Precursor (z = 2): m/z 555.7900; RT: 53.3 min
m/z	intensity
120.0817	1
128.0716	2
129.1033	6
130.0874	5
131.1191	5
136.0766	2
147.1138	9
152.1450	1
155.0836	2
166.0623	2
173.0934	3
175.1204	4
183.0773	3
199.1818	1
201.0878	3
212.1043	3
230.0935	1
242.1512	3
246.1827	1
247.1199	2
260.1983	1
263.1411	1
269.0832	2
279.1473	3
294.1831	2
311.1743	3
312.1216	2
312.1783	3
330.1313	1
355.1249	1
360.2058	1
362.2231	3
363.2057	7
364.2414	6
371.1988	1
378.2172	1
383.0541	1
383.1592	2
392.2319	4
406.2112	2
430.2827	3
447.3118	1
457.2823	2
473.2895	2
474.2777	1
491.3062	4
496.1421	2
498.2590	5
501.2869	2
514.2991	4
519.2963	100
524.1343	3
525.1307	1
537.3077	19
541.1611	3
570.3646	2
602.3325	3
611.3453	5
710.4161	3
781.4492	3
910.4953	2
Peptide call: EAEAVIWHR, probability 90%
Elemental formula: C50H75N15O14 | Calculated mass: 1109.5618 Da | Error: +3.3 ppm | Explained intensity: 14% | Bonds covered: 7 of 8 | Order taken from the database: E1-A2
Peak labels: 173.0934 a2+; 175.1204 y1+; 183.0773 b2-H2O+; 201.0878 b2+; 312.1216 b3-H2O+; 312.1783 y2+; 330.1313 b3+; 383.1592 b4-H2O+; 498.2590 y3+; 611.3453 y4+; 710.4161 y5+; 781.4492 y6+; 910.4953 y7+

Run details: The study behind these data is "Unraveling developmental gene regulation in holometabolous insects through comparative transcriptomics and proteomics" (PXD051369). Origin (species): Bombyx mori. Sample details: material: whole animal; time: egg, freshly laid (white); stage: egg. Protease for the digest: trypsin. The fragmentation method was HCD, and the measurements were made on Orbitrap Exploris 480.